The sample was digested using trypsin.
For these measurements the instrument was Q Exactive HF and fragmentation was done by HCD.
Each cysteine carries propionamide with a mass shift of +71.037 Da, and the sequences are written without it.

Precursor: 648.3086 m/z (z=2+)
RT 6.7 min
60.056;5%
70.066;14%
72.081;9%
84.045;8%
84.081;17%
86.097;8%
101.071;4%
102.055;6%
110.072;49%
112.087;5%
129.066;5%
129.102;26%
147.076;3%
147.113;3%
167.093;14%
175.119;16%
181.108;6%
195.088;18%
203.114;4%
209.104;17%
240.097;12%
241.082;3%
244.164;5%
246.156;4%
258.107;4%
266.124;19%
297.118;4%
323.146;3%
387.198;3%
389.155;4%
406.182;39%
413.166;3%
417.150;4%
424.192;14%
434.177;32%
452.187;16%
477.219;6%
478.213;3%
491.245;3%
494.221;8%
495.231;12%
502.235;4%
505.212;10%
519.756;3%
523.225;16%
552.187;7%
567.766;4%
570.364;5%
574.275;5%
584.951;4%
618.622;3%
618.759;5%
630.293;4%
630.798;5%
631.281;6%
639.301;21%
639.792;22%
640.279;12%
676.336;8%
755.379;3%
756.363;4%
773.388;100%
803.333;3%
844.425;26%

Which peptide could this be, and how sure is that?
EQGHAPGGTSQAR 0.99

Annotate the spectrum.
y1 (175.119), y2 (246.156), y7 (676.336), y8 (773.388), y8^2+ (387.198), y9 (844.425), y10^2+ (491.245), y11^2+ (519.756), b2 (258.107), b4 (452.187), b5 (523.225), y8-H2O (755.379), y8-NH3 (756.363), b2-H2O (240.097), b2-NH3 (241.082), b3-H2O (297.118), b4-H2O (434.177), b5-H2O (505.212), a1 (102.055), a4 (424.192), a5 (495.231), precursor-H2O^2+ (639.301), precursor-NH3^2+ (639.792), int GH-CO (167.093), int HA-CO (181.108), int GH (195.088), int HA (209.104), int GHA (266.124), int QGH (323.146), P immonium (70.066), E-H2O immonium (84.045), Q immonium (101.071), H immonium (110.072), R-NH3 immonium (112.087)